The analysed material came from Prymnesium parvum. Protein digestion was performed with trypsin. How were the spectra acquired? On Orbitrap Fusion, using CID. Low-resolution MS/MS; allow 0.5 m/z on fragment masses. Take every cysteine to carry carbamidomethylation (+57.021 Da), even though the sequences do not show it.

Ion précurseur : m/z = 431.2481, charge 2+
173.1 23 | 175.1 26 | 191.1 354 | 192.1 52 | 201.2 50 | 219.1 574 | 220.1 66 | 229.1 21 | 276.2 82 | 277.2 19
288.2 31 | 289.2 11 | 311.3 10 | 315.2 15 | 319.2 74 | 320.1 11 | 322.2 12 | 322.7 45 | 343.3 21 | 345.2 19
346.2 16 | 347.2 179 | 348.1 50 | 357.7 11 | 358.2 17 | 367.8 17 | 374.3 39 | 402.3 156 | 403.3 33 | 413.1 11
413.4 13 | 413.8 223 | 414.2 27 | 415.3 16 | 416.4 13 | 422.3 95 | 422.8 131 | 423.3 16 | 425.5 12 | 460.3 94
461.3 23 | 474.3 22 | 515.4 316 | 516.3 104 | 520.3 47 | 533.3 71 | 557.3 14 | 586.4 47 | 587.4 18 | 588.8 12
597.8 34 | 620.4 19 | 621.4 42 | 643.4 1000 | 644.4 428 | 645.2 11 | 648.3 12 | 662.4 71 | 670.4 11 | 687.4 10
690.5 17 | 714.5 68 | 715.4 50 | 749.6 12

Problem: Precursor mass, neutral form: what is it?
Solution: Take the m/z, subtract 1.00728, multiply what remains by 2, and you get 860.482 Da.

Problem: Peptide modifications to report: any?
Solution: None to report.

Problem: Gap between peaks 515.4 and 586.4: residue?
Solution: Observed difference: 71.0. Matching residue: alanine (A). Residue mass: 71.0.

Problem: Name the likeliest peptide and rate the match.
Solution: FAGALNLR (almost certain)

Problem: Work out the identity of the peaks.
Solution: 175.1 y1, 288.2 y2, 402.3 y3, 515.4 y4, 586.4 y5, 643.4 y6, 714.5 y7, 219.1 b2, 276.2 b3, 347.2 b4, 460.3 b5, 201.2 b2-H2O, 191.1 a2, 319.2 a4, 422.3 prec-H2O++, 403.3 y3 13C, 461.3 b5 13C, 516.3 y4 13C, 587.4 y5 13C, 644.4 y6 13C